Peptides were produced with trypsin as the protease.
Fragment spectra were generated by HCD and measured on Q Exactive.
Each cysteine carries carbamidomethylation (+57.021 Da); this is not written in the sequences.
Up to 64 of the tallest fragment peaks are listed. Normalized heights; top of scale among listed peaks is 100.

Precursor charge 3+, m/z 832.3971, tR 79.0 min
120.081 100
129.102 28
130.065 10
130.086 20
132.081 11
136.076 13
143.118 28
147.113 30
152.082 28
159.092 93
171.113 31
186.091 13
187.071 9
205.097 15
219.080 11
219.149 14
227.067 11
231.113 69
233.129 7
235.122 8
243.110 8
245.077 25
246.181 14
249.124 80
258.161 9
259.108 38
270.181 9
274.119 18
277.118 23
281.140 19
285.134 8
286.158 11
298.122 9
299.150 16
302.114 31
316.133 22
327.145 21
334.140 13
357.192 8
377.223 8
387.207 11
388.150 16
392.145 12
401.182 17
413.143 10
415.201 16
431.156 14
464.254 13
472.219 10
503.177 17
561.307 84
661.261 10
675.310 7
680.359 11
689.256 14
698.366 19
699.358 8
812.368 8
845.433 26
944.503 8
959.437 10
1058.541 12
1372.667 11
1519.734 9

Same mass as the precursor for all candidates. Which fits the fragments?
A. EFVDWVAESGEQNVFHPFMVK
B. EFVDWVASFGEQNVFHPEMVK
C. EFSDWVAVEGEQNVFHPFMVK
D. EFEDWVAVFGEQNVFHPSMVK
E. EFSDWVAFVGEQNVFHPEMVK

Pick D, EFEDWVAVFGEQNVFHPSMVK. Matching b and y ions: 5 for A, 4 for B, 4 for C, 12 for D and 4 for E.

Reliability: high
Peak labels: immonium F at 120.08; y1-H2O at 129.10; y1-NH3 at 130.09; int. VA-CO at 143.12; y1 at 147.11; immonium W at 159.09; int. VA at 171.11; int. GE at 187.07; int. FG at 205.10; int. SM at 219.08; int. ED-H2O at 227.07; int. HP at 235.12; int. QN at 243.11; int. ED at 245.08; y2 at 246.18; a2 at 249.12; b2-H2O at 259.11; int. VAV at 270.18; int. DW-CO at 274.12; b2 at 277.12; int. FH at 285.13; int. PSM-H2O at 298.12; int. DW at 302.11; int. PSM at 316.13; int. FGE at 334.14; int. WVA at 357.19; y3 at 377.22; b3-H2O at 388.15; int. FED at 392.15; int. DWV at 401.18; int. EDW-H2O at 413.14; int. PSMV at 415.20; int. EDW at 431.16; y4 at 464.25; int. DWVA at 472.22; b4-H2O at 503.18; y5 at 561.31; y6-H2O at 680.36; b5-H2O at 689.26; y6 at 698.37; y7 at 845.43; y8 at 944.50; y9 at 1058.54; y12 at 1372.67; y13 at 1519.73